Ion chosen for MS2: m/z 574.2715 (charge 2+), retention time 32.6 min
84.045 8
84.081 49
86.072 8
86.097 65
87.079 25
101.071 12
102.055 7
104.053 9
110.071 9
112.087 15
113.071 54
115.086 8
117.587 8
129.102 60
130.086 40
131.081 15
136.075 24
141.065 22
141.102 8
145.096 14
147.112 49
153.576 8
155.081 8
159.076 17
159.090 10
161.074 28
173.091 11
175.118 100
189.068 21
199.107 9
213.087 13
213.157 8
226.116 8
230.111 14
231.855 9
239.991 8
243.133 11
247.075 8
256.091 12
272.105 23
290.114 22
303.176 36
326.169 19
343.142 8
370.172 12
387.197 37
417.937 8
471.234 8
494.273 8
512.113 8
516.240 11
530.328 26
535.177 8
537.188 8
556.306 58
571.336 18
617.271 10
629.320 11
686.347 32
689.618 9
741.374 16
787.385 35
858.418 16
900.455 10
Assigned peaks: imm E-H2O at 84.045 | imm L/I at 86.097 | imm E at 102.055 | imm M at 104.053 | imm R-NH3 at 112.087 | a2 at 161.074 | y1 at 175.118 | b2 at 189.068 | int. ATG at 230.111 | b3-H2O at 272.105 | b3 at 290.114 | b4-H2O at 343.142 | y3-NH3 at 370.172 | y3 at 387.197 | y9-H2O^2 at 471.234 | y4 at 516.240 | y5 at 629.320 | y6 at 686.347 | y7 at 787.385 | y8 at 858.418
Best candidate: GMTATGLEPDR (confidence 99%)
Error: -4.8 ppm
Explained intensity: 38%
Source protein: CBS domain-containing protein (NITMOv2_1283, A0A0K2G9R5)
Location: 4-14
Taxon: Nitrospira moscoviensis
Termini: one end was not made by the enzyme
Order taken from the database: G1-M2, P9-D10

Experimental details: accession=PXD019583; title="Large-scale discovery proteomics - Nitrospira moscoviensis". Sample from Nitrospira moscoviensis. Experimental condition: run type: fraction series; strain: M-1; genome: NZ_CP011801.1; material: cells; medium: NOB mineral salts medium with nitrite; setting: membrane bioreactor, steady state; extract: soluble protein fraction, high pH reversed-phase fractionated; fraction: high pH fraction 2. The protease used was trypsin. Note that the instrument was Q Exactive.